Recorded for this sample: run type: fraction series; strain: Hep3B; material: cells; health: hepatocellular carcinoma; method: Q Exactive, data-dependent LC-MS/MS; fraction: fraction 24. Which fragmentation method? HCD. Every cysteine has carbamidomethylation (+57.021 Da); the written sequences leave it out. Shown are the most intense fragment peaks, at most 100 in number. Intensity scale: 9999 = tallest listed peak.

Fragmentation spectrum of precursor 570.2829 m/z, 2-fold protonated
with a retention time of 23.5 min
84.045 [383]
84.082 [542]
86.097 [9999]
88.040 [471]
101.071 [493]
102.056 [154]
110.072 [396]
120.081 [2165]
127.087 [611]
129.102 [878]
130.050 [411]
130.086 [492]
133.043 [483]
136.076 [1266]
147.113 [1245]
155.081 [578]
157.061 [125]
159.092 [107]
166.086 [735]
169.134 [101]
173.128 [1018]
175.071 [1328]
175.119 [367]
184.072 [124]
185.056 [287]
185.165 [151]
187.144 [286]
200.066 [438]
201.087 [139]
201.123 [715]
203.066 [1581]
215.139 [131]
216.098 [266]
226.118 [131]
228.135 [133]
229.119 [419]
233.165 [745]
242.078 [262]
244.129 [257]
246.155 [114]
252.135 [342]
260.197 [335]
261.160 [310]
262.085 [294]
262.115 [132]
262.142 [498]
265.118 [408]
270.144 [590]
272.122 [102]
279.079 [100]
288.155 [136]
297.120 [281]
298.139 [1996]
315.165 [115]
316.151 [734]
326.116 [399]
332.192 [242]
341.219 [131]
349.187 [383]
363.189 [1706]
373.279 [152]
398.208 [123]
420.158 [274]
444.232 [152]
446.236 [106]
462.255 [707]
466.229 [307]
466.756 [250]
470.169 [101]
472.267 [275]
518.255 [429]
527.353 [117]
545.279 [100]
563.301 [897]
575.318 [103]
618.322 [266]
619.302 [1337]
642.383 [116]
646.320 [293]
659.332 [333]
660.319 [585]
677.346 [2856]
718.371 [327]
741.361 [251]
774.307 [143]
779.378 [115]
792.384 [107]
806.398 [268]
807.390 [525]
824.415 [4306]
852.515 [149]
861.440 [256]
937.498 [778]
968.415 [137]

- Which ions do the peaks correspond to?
  imm(K-NH3) at 84.08; imm(L/I) at 86.10; a1 at 88.04; imm(F) at 120.08; y1-H2O at 129.10; y1-NH3 at 130.09; y1 at 147.11; internal SL-CO at 173.13; a2 at 175.07; b2-H2O at 185.06; internal SL at 201.12; b2 at 203.07; internal NT at 216.10; internal LF-CO at 233.17; y2-H2O at 244.13; internal LF at 261.16; y2 at 262.14; a3 at 288.16; b3-H2O at 298.14; internal NTV at 315.17; b3 at 316.15; y3 at 363.19; y4 at 462.26; y5 at 563.30; y6-H2O at 659.33; y6-NH3 at 660.32; y6 at 677.35; y7-H2O at 806.40; y7-NH3 at 807.39; y7 at 824.42; y8 at 937.50

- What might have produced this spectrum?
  {"DSLFNTVTDK": "very strong"}

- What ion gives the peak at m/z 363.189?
  The peak at m/z 363.189 is assigned to y3, which represents the last 3 residues (TDK), charge 1+.

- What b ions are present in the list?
  b2 and b3.